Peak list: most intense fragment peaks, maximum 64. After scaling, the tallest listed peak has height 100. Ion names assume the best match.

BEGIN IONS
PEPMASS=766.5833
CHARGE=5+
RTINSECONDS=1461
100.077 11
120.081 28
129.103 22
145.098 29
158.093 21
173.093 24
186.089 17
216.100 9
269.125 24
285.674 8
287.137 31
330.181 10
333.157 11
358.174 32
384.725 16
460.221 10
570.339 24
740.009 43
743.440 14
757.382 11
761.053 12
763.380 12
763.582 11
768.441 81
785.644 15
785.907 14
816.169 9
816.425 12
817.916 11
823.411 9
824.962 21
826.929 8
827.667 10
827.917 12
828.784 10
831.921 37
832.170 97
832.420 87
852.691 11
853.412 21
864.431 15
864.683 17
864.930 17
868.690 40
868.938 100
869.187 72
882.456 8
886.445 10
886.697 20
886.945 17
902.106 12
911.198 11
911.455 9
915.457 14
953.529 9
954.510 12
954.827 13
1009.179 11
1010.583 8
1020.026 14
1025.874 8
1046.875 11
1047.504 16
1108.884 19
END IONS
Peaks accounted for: 570.34: y5, 285.67: y5++, 768.44: y7, 384.73: y7++, 743.44: y14++, 824.96: y15++, 953.53: y17++, 828.78: y22+++, 954.51: y25+++, 1046.88: y27+++, 1108.88: y29+++, 173.09: b2, 287.14: b3, 358.17: b4, 158.09: y1-NH3, 269.13: b3-H2O, 145.10: a2, 330.18: a4, 333.16: int. NAF, 120.08: immonium F
Sequence: ATNAFGENYM[Oxidation]ETHNDVLEKYGKYGLAKPTPANLR
How sure: fairly high, 90%
Alternatives: n/a
Modifications: oxidation on M10; Molecular formula: C169H258N46O54S; Calculated monoisotopic mass: 3827.8577 Da; Intensity explained: 32%; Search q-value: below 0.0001; From protein: Adenylyl-sulfate reductase (DEACI_0465, A0A8S0XAH9); Residues: 267-300; Order not fixed by the main ion series: A1-T2, G6-E7, N8-Y9, M10-T12, H13-L17, E18-K19, G21-K27, P28-T29, P30-R34

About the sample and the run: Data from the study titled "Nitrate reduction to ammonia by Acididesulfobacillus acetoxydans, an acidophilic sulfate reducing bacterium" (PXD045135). The sample material stems from Acididesulfobacillus acetoxydans. Experimental condition: strain: DSM 29876; material: cells; medium: anoxic basal medium with glycerol and yeast extract; time: mid-exponential phase; treatment: sulfate as electron acceptor (20 mM sulfate). The proteins had been digested by trypsin. Instrument: Orbitrap Exploris 480, HCD.